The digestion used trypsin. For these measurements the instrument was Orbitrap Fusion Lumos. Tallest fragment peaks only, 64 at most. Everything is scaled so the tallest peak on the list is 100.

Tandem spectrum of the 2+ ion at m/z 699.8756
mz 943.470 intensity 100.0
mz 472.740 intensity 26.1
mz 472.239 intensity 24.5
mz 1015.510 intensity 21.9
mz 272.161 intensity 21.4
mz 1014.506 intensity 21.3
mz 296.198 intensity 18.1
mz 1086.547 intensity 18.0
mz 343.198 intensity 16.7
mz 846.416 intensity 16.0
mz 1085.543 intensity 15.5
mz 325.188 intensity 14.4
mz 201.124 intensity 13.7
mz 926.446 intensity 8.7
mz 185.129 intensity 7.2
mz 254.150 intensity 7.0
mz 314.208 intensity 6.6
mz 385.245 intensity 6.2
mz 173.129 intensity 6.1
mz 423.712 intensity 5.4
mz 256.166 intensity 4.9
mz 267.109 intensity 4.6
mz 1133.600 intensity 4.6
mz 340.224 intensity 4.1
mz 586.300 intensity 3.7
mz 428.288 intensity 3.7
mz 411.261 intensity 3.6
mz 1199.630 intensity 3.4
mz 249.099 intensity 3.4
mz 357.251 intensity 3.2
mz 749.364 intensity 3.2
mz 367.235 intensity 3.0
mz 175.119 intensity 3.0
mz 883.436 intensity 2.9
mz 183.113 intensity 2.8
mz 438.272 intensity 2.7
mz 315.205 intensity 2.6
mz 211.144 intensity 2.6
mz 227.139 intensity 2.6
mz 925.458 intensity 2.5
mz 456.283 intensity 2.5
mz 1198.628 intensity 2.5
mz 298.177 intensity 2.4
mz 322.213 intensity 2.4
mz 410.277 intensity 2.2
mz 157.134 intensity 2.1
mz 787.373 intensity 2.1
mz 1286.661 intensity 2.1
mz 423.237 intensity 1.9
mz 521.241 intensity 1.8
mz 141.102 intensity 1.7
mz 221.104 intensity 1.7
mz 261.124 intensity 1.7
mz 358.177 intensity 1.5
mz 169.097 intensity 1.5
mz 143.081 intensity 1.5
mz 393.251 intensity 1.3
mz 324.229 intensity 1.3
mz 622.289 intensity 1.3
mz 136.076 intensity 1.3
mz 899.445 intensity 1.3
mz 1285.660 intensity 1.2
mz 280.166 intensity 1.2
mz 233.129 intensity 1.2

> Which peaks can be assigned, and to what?
- y1+ +R, 175.119
- y3+ +TF, 423.237
- y4+ +Y, 586.300
- y5+ +Y, 749.364
- y6+ +P, 846.416
- y6++, 423.712
- y7+ +P, 943.470
- y7++, 472.239
- y8+ +A, 1014.506
- y9+ +A, 1085.543
- y10+ +L, 1198.628
- y11+ +S, 1285.660
- b2+ +LS, 201.124
- b3+ +L, 314.208
- b4+ +A, 385.245
- b5+ +A, 456.283
- y7-H2O+, 925.458
- y7-NH3+, 926.446
- b2-H2O+, 183.113
- b3-H2O+, 296.198
- b4-H2O+, 367.235
- b5-H2O+, 438.272
- a2+, 173.129
- a4+, 357.251
- a5+, 428.288
- int. AP-CO, 141.102
- int. AA, 143.081
- int. LA-CO, 157.134
- int. AP, 169.097
- int. LA, 185.129
- int. PY-CO, 233.129
- int. SLA-H2O, 254.150
- int. LAA, 256.166
- int. PY, 261.124
- int. SLA, 272.161
- int. SLAA, 343.198
- int. PPY, 358.177
- int. PPYY, 521.241
- int. PPYYT, 622.289
- Y immonium, 136.076
- y7++ isotope, 472.740
- y8+ isotope, 1015.510
- y9+ isotope, 1086.547
- y10+ isotope, 1199.630

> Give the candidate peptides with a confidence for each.
LSLAAPPYYTFR, secure

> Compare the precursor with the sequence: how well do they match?
Calculation gives m/z 699.8744, hence an error of +1.7 ppm.

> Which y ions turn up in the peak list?
y1, y3, y4, y5, y6, y7, y8, y9, y10 and y11.